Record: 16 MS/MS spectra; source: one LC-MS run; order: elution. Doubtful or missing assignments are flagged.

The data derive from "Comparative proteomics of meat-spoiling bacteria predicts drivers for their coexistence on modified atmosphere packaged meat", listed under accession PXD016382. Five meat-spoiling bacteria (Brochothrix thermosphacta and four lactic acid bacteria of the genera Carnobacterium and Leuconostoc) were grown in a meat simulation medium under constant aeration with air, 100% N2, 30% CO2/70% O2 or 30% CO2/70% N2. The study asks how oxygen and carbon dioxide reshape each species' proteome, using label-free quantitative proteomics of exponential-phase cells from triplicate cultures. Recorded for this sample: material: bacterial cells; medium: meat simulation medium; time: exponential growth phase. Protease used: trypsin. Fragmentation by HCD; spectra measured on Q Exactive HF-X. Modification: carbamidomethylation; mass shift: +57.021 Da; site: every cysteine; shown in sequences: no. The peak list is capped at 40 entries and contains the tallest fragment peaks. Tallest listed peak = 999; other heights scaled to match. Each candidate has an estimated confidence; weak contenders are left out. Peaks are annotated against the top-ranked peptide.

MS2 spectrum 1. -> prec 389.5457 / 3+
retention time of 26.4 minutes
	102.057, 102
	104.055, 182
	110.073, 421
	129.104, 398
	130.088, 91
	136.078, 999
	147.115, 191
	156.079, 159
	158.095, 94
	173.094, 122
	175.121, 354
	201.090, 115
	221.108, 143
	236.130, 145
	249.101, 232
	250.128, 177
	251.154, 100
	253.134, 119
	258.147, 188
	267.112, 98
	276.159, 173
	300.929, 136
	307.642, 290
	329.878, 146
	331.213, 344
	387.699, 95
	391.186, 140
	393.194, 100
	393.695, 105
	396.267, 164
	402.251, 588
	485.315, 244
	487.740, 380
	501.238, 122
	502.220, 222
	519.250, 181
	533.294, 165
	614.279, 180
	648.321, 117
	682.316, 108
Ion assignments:
147.115,y1
276.159,y2
391.186,y3
519.250,y4
682.316,y5
485.315,b5
129.104,y1-H2O
130.088,y1-NH3
258.147,y2-H2O
501.238,y4-H2O
502.220,y4-NH3
396.267,b4-H2O
102.057,imm(E)
136.078,imm(Y)
Ranked matches:
1. KALTAYQDEK (prob. 0.99)
Mass error: +14.9 ppm; Explained intensity: 39%; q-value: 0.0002

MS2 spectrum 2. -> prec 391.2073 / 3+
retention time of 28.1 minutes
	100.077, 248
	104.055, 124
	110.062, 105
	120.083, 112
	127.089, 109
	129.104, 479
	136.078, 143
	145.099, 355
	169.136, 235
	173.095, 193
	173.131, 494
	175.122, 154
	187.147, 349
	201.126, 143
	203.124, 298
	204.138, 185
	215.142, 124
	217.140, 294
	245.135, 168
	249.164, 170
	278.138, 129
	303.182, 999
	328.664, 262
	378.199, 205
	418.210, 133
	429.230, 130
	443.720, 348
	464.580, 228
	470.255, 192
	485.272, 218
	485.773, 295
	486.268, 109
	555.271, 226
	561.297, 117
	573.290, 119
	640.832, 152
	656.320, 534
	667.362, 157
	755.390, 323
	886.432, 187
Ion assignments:
175.122,y1
303.182,y2
418.210,y3
555.271,y4
278.138,y4^2
656.320,y5
328.664,y5^2
755.390,y6
378.199,y6^2
886.432,y7
443.720,y7^2
173.095,b2
145.099,a2
173.131,int VT-CO
187.147,int TI-CO
201.126,int VT
215.142,int TI
217.140,int IM-CO
245.135,int IM
104.055,imm(M)
Ranked matches:
1. ATIMVTHDQR (prob. 0.99)
Mass error: +15.8 ppm; Explained intensity: 60%; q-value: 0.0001

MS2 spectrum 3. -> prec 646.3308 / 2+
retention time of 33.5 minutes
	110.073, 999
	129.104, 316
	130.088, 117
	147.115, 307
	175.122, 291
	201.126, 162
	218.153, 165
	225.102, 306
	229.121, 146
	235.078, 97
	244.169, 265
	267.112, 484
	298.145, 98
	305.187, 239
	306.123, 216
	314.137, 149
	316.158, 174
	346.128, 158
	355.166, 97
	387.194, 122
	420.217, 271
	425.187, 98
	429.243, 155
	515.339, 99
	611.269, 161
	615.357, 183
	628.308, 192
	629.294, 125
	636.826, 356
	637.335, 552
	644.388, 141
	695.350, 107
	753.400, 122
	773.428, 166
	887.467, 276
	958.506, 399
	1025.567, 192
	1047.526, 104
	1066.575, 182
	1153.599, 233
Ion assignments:
175.122,y1
515.339,y4
644.388,y5
773.428,y6
887.467,y7
958.506,y8
Ranked matches:
1. VSM(+15.99)ANEEQLVR (prob. 0.90)
Mass error: +18.0 ppm; Explained intensity: 15%; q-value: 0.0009
Probably mixed in: HSEAILTNSYR (2+, m/z 645.84): b2 225.102, b4 425.187, y6 753.400, y9 1066.575, y10 1153.599

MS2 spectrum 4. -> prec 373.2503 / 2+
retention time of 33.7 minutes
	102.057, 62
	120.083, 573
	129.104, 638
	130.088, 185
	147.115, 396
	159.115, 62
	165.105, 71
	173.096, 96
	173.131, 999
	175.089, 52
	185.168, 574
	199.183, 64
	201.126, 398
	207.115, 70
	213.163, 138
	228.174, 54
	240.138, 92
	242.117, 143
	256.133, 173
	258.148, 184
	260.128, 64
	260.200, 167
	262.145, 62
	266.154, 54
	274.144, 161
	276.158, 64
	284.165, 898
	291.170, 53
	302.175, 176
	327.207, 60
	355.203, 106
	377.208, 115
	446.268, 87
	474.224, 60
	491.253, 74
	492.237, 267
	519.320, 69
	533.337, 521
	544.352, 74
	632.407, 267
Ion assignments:
147.115,y1
260.200,y2
533.337,y5
632.407,y6
213.163,b2
129.104,y1-H2O
130.088,y1-NH3
185.168,a2
256.133,int VSS-H2O
274.144,int VSS
Ranked matches:
1. IVSSVIK (prob. 0.95)
Mass error: +15.4 ppm; Explained intensity: 38%; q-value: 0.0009; Source protein: CDP-glycerol glycerophosphotransferase family protein (CNY62_04720, A0A1D2KKA5)

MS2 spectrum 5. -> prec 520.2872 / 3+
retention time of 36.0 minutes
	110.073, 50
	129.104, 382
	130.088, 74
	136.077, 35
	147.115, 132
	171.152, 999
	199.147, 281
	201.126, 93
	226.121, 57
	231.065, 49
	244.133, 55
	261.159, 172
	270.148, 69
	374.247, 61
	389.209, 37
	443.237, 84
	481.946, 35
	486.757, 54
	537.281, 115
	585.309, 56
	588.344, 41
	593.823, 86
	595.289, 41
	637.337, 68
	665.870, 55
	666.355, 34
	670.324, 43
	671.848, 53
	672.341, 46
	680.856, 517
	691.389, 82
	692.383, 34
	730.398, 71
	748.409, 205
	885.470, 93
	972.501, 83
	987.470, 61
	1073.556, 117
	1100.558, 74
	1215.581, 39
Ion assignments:
147.115,y1
261.159,y2
374.247,y3
691.389,y6
748.409,y7
885.470,y8
443.237,y8^2
972.501,y9
486.757,y9^2
1073.556,y10
537.281,y10^2
593.823,y11^2
637.337,y12^2
680.856,y13^2
730.398,y14^2
199.147,b2
129.104,y1-H2O
130.088,y1-NH3
244.133,y2-NH3
585.309,y11-NH3^2
671.848,y13-H2O^2
672.341,y13-NH3^2
171.152,a2
201.126,int SI
389.209,int SSIT
110.073,imm(H)
136.077,imm(Y)
Ranked matches:
1. VVSSITSHGPGYLNK (prob. 0.99)
Mass error: +15.8 ppm; Explained intensity: 87%; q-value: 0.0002

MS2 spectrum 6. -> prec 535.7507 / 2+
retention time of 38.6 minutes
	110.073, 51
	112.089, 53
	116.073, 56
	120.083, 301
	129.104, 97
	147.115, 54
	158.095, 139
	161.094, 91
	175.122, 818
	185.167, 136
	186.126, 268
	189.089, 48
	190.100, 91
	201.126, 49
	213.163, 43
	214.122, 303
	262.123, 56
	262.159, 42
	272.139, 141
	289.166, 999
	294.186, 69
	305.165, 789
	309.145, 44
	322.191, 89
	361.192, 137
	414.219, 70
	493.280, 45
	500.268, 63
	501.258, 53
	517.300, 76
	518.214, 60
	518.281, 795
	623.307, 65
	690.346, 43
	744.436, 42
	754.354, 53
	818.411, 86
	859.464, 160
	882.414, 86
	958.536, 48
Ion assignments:
175.122,y1
623.307,y5
754.354,y6
882.414,y8
189.089,b2
158.095,y1-NH3
818.411,y8-CH4SO
161.094,a2
112.089,imm(R-NH3)
Ranked matches:
1. TSGAMM(+15.99)MLGR (prob. 0.45)
2. TSGAMMM(+15.99)LGR (prob. 0.40)
3. TSGAM(+15.99)MMLGR (prob. 0.05)
Too few site-determining ions to place the modification firmly.
Source protein: Phosphate acetyltransferase (pta, A0A1D2L2U4)

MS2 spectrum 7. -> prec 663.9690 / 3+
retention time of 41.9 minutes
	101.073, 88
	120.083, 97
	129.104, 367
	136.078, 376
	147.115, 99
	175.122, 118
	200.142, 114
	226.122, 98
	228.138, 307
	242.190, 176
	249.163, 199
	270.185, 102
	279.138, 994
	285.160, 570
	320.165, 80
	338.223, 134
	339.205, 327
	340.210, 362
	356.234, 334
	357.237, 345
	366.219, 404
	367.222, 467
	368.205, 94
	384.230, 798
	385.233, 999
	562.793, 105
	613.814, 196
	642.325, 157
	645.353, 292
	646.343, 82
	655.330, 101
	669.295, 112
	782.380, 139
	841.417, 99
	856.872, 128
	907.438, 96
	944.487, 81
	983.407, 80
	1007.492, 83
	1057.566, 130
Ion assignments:
175.122,y1
669.295,y5
782.380,y6
1007.492,y8
983.407,b7
101.073,imm(Q)
136.078,imm(Y)
Ranked matches:
1. KWQYDDM(+15.99)PQLESYDR (prob. 0.90)
Mass error: +13.9 ppm; Explained intensity: 10%; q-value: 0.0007

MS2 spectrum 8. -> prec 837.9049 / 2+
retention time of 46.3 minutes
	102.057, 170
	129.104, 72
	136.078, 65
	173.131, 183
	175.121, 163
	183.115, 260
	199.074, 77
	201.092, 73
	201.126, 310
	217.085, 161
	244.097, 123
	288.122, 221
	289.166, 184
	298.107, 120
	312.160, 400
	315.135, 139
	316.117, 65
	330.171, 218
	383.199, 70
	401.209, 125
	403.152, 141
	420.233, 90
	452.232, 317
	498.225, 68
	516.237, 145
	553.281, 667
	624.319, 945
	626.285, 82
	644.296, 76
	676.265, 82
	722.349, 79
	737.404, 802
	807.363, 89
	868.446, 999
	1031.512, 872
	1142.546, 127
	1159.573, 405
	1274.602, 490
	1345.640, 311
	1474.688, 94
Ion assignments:
175.121,y1
289.166,y2
452.232,y3
553.281,y4
624.319,y5
737.404,y6
868.446,y7
1031.512,y8
1159.573,y9
1274.602,y10
1345.640,y11
1474.688,y12
201.126,b2
330.171,b3
401.209,b4
516.237,b5
644.296,b6
807.363,b7
1142.546,y9-NH3
183.115,b2-H2O
312.160,b3-H2O
383.199,b4-H2O
498.225,b5-H2O
626.285,b6-H2O
173.131,a2
199.074,int SE-H2O
217.085,int SE
244.097,int DQ
288.122,int SEA
298.107,int EAD-H2O
315.135,int ADQ
316.117,int EAD
403.152,int SEAD
102.057,imm(E)
136.078,imm(Y)
Ranked matches:
1. LSEADQYMLATYNR (prob. 0.99)
Mass error: +13.9 ppm; Explained intensity: 96%; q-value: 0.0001; Source protein: Isoleucine--tRNA ligase (ileS, A0A1D2JR27)

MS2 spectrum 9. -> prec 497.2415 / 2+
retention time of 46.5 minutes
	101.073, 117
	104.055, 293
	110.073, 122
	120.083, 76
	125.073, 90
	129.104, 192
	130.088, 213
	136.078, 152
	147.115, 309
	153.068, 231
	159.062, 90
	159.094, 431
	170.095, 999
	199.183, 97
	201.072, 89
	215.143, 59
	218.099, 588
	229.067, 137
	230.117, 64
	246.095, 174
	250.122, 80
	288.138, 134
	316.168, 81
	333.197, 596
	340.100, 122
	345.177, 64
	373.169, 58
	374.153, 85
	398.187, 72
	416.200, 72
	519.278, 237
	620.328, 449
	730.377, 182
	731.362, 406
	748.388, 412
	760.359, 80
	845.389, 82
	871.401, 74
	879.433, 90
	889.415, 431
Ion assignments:
147.115,y1
333.197,y2
519.278,y3
620.328,y4
748.388,y5
879.433,y6
246.095,b2
374.153,b3
129.104,y1-H2O
130.088,y1-NH3
316.168,y2-NH3
730.377,y5-H2O
731.362,y5-NH3
229.067,b2-NH3
218.099,a2
230.117,int QT
288.138,int TW
345.177,int WW-CO
373.169,int WW
398.187,int QTW-H2O
416.200,int QTW
101.073,imm(Q)
104.055,imm(M)
159.094,imm(W)
Ranked matches:
1. NMQTWWK (prob. 0.99)
Mass error: +14.7 ppm; Explained intensity: 65%; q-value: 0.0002

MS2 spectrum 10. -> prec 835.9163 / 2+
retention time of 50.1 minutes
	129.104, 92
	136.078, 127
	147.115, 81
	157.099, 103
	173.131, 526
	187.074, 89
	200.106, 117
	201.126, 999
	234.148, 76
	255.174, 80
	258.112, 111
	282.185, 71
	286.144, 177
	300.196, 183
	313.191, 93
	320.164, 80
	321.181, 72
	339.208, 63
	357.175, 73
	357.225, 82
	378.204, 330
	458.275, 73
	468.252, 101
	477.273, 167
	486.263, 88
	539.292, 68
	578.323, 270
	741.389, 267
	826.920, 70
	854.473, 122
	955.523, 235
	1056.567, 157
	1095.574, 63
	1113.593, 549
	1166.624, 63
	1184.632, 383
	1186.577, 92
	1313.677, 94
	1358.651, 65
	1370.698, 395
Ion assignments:
147.115,y1
1358.651,y12
200.106,b2
313.191,b3
468.252,b5-NH3
136.078,imm(Y)
Ranked matches:
1. QAIATGATSYYSYFK (prob. 0.60)
2. anything else (prob. 0.40)

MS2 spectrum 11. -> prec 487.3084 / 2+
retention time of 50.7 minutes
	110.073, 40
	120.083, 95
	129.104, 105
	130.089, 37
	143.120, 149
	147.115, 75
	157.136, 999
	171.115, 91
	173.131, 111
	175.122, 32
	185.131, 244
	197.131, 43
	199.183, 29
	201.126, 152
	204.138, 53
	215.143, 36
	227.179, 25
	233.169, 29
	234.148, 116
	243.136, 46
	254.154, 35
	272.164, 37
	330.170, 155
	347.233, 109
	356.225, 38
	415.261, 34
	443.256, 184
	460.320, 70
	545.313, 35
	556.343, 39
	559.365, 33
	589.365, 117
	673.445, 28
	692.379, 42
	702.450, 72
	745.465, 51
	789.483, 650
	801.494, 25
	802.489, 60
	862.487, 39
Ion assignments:
147.115,y1
234.148,y2
347.233,y3
460.320,y4
589.365,y5
702.450,y6
789.483,y7
185.131,b2
272.164,b3
129.104,y1-H2O
130.089,y1-NH3
254.154,b3-H2O
157.136,a2
173.131,int IS-CO
199.183,int II-CO
201.126,int IS
215.143,int LE-CO
227.179,int II
243.136,int LE
330.170,int SLE
356.225,int LEI
443.256,int ISLE
Ranked matches:
1. AISLEIISK (prob. 0.99)
Mass error: +17.1 ppm; Explained intensity: 79%; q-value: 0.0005; Source protein: DNA primase (dnaG, A0A2X0PY11)

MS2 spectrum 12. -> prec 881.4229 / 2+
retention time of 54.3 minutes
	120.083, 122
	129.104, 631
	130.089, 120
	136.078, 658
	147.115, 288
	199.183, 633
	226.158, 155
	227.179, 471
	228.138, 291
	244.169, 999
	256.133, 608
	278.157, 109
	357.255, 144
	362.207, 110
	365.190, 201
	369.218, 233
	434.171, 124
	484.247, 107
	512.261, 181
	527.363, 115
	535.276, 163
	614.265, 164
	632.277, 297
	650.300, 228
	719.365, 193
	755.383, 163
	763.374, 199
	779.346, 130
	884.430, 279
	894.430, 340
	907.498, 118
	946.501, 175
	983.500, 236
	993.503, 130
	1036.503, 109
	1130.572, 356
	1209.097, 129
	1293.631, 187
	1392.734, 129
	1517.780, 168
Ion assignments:
147.115,y1
278.157,y2
365.190,y3
512.261,y4
755.383,y7
884.430,y8
983.500,y9
1130.572,y10
1293.631,y11
632.277,b5
779.346,b6
129.104,y1-H2O
130.089,y1-NH3
614.265,b5-H2O
120.083,imm(F)
136.078,imm(Y)
Ranked matches:
1. (-17.03)-QNDKYFVEGSVFSMK (prob. 0.99)
Mass error: +13.2 ppm; Explained intensity: 40%; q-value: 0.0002
Probably mixed in: DAIDTPHTFDDQEYVMIDTAGMR (3+, m/z 881.07): y5 535.276, y6 650.300, y8 894.430, y9 993.503

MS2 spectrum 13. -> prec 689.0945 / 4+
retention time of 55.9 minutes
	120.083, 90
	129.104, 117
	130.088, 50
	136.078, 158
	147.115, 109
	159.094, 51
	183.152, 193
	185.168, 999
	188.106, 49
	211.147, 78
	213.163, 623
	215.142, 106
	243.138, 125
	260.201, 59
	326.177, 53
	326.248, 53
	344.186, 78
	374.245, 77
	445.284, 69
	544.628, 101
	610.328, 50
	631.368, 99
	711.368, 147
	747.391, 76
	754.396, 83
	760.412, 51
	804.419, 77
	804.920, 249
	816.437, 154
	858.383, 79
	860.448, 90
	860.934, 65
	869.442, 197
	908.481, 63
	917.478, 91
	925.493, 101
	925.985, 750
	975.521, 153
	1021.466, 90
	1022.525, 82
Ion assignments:
147.115,y1
610.328,y5
747.391,y6
711.368,y12^2
816.437,y14^2
544.628,y14^3
858.383,b8
129.104,y1-H2O
130.088,y1-NH3
188.106,a2
120.083,imm(F)
136.078,imm(Y)
Ranked matches:
1. NTFSHGVDYTPIADFDLLHTAYQK (prob. 0.90)
Mass error: +12.9 ppm; Explained intensity: 20%; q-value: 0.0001; Source protein: Purine nucleoside phosphorylase DeoD-type (deoD, A0A1D2K8X1)
Probably mixed in: IVLETLEDKNFEWANLK (3+, m/z 688.04): b2 213.163, y2 260.201, b3 326.248, y3 374.245, y4 445.284, y5 631.368, y6 760.412

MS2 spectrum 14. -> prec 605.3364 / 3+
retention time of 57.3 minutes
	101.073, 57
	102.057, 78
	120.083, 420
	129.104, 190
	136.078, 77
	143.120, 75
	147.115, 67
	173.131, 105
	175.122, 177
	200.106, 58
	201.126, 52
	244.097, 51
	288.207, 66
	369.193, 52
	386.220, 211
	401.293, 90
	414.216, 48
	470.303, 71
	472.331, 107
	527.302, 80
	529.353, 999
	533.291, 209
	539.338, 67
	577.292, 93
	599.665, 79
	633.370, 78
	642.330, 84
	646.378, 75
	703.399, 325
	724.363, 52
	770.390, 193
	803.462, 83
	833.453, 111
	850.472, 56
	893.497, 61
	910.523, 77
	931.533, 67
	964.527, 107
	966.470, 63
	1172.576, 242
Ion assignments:
147.115,y1
803.462,y7
414.216,b4
527.302,b5
642.330,b6
770.390,b7
129.104,y1-H2O
599.665,precursor-NH3^3
101.073,imm(Q)
102.057,imm(E)
Ranked matches:
1. RGEAIDQIQDVIDTIK (prob. 0.90)
Mass error: +16.1 ppm; Explained intensity: 18%; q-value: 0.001
Probably mixed in: KMSMVFQNFGLFPNR (3+, m/z 605.98): y1 175.122, y3 386.220, y4 533.291, b5 577.292, y5 646.378, y6 703.399, b6 724.363, y7 850.472, b8 966.470

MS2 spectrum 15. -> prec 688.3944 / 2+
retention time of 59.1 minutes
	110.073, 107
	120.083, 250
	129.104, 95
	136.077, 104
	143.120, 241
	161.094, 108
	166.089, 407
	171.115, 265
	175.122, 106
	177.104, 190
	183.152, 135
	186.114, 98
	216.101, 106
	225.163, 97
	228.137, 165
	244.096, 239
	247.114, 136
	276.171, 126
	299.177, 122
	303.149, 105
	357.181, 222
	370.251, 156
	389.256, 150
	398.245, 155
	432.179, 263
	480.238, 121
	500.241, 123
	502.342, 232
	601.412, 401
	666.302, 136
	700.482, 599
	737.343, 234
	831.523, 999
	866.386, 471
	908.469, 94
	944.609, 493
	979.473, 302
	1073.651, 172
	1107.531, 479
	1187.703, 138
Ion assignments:
175.122,y1
276.171,y2
389.256,y3
502.342,y4
601.412,y5
700.482,y6
831.523,y7
944.609,y8
1073.651,y9
1187.703,y10
432.179,b4
161.094,a2
216.101,int TN
244.096,int NE
357.181,int NEL
Ranked matches:
1. STNELMVVLITR (prob. 0.99)
Mass error: +14.6 ppm; Explained intensity: 48%; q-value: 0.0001

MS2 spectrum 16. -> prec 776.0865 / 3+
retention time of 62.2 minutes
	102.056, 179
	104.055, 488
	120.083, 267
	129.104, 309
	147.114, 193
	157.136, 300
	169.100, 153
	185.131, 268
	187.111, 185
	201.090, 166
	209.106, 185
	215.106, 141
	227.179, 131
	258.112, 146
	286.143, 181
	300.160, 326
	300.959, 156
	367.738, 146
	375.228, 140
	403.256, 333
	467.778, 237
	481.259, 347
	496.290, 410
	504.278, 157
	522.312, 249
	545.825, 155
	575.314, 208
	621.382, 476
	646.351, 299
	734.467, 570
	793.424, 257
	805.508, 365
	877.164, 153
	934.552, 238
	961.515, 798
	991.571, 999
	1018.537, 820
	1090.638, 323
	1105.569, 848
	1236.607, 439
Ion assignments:
147.114,y1
375.228,y3
504.278,y4
575.314,y5
646.351,y6
793.424,y7
961.515,y9
481.259,y9^2
1018.537,y10
1105.569,y11
1236.607,y12
209.106,b2
522.312,b5
621.382,b6
734.467,b7
367.738,b7^2
805.508,b8
403.256,b8^2
934.552,b9
467.778,b9^2
991.571,b10
496.290,b10^2
1090.638,b11
545.825,b11^2
129.104,y1-H2O
157.136,int LA-CO
169.100,int PA
185.131,int LA
201.090,int AE
227.179,int II
258.112,int AEG
286.143,int EGV
102.056,imm(E)
104.055,imm(M)
120.083,imm(F)
Ranked matches:
1. AHSIIVLAEGVMSGPAFAAELDK (prob. 0.99)
Mass error: +14.5 ppm; Explained intensity: 92%; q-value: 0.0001; Source protein: ATP-dependent 6-phosphofructokinase (pfkA, A0A1D2KC71)